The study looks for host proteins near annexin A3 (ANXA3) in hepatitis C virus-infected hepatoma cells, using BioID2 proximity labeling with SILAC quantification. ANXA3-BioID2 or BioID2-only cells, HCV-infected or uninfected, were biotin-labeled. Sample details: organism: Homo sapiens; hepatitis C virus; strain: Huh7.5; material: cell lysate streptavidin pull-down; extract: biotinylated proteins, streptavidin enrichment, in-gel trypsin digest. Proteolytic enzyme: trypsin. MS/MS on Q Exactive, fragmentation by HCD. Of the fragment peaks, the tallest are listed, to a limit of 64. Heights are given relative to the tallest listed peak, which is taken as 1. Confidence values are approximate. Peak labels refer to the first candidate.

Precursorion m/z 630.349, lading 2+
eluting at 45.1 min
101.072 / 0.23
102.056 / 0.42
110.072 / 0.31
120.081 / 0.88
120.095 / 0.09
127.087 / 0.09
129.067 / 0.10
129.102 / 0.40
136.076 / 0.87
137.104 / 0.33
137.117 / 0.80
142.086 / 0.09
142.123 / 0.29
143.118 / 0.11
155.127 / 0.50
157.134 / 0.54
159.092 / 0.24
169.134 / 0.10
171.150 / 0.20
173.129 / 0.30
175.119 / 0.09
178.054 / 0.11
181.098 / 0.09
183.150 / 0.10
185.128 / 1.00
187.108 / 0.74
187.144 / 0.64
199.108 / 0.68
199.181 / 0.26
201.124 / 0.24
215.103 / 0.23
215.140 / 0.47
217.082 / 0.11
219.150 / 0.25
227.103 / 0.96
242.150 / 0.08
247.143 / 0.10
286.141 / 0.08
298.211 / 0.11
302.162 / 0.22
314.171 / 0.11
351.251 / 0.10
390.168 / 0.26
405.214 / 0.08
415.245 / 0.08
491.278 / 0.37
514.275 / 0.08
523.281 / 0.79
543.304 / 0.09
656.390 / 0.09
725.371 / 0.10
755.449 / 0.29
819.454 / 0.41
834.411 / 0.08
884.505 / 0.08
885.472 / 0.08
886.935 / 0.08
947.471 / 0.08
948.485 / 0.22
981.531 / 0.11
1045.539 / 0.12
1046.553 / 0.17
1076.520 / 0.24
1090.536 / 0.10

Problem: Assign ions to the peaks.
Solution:
mz,ion
155.13,y1+ +K(+8.01)
302.16,y2+ +M(+15.99)
415.25,y3+ +L
543.30,y4+ +Q
656.39,y5+ +L
819.45,y6+ +Y
948.49,y7+ +E
1045.54,y8+ +P
523.28,y8++
215.14,b2+ +LT
137.12,y1-H2O+
351.25,y3-CH4SO+
755.45,y6-CH4SO+
491.28,y8-CH4SO++
514.28,y8-H2O++
187.14,a2+
390.17,int(PEY)
405.21,int(YLQ)
101.07,imm(Q)
102.06,imm(E)
136.08,imm(Y)

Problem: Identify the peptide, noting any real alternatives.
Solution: LTPEYLQLM(+15.99)K(+8.01) (90%)

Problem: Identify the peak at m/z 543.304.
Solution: m/z 543.304 is due to y4+, that is, the last 4 residues (QLMK), charge 1+.